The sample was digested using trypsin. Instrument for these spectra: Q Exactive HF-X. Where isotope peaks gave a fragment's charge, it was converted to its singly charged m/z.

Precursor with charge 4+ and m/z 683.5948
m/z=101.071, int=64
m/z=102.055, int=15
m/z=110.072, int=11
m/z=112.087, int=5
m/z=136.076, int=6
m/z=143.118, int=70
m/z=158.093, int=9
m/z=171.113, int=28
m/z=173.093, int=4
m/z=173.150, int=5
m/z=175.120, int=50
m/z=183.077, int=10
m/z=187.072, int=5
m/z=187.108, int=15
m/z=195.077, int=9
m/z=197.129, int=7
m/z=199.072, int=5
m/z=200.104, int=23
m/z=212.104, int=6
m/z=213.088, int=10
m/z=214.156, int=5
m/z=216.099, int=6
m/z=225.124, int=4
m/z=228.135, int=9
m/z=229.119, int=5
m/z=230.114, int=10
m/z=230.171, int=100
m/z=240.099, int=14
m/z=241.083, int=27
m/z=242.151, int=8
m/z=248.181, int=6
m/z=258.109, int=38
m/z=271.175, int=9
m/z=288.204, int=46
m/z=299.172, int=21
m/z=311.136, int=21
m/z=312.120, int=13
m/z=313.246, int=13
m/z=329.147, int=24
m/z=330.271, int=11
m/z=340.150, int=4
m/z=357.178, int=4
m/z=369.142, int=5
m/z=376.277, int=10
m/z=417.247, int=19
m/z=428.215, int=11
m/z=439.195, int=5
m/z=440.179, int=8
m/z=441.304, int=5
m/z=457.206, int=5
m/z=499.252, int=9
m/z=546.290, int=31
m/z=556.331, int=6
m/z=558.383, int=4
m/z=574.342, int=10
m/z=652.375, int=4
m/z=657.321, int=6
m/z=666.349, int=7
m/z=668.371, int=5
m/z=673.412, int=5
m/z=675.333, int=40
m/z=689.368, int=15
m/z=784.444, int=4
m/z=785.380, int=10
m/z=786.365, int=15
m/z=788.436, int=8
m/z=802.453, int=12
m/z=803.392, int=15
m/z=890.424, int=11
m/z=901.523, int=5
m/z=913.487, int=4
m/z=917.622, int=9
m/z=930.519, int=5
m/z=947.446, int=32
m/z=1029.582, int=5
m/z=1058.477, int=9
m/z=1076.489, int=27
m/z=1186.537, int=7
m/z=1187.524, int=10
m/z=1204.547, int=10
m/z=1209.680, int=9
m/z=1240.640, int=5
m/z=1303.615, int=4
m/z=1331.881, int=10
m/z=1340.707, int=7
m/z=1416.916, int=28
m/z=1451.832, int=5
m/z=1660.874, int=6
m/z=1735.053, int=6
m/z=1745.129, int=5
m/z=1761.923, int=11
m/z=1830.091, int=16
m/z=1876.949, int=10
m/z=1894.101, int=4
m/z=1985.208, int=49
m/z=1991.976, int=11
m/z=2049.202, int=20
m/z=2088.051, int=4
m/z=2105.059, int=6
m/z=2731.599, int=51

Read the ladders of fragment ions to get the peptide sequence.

The neutral mass is 2730.350 Da for the 4+ precursor at m/z 683.5948.

y-ion ladder, read starting at the C-terminus, from H2O plus a proton (19.018):
y1 175.120: +156.102 = R
y2 288.204: +113.084 = L/I
y3 417.247: +129.043 = E
y4 546.290: +129.043 = E
y5 675.333: +129.043 = E
y6 803.392: +128.059 = Q
y7 890.424: +87.032 = S
y8 947.446: +57.022 = G
y9 1076.489: +129.043 = E
y10 1204.547: +128.058 = Q
y11 1303.615: +99.068 = V
y12 1660.874: +357.259 = K(+229.16)
y13 1761.923: +101.049 = T
y14 1876.949: +115.026 = D
y15 1991.976: +115.027 = D
y16 2105.059: +113.083 = L/I
Step from the final y ion to the whole peptide (MH+): 626.30 = a gap (residues unknown)

b series, N-terminal end first, starting from the mass of a proton (1.007):
b2 171.113: +170.106 = a gap that fits A + V, or G + L/I (order open)
b3 299.172: +128.059 = Q
b4 428.215: +129.043 = E
b5 499.252: +71.037 = A

From b 499.252, y 2105.059 and the neutral mass: 128.05 = Q

Reading, N- to C-terminus: [170.106 Da]QEAQLDDTK[+229.1629]VQEGSQEEELR (unresolved stretches are given as masses). L = Leu or Ile.

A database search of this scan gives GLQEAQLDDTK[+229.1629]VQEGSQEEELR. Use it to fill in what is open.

Gap 170.106 -> GL (170.106)
Calculated mass 2730.351 Da; observed 2730.350 Da.

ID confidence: 99%
Fragment annotation:
101.071	imm Q
102.055	imm E
112.087	imm R-NH3
143.118	a_2
158.093	y_1-NH3
171.113	b_2
175.120	y_1
230.171	cleaved tag
271.175	a_3
288.204	y_2
299.172	b_3
311.136	internal-QEA-H2O
329.147	internal-QEA
357.178	internal-QLD
417.247	y_3
428.215	b_4
457.206	internal-QEAQ
499.252	b_5
546.290	y_4
556.331	internal-DTK[+229.1629]-H2O
558.383	internal-TK[+229.1629]V
574.342	internal-DTK[+229.1629]
657.321	y_5-H2O
673.412	internal-DTK[+229.1629]V
675.333	y_5
689.368	internal-DDTK[+229.1629]
785.380	y_6-H2O
786.365	y_6-NH3
803.392	y_6
890.424	y_7
947.446	y_8
1058.477	y_9-H2O
1076.489	y_9
1186.537	y_10-H2O
1187.524	y_10-NH3
1204.547	y_10
1303.615	y_11
1660.874	y_12
1761.923	y_13
1876.949	y_14
1991.976	y_15
2088.051	y_16-NH3
2105.059	y_16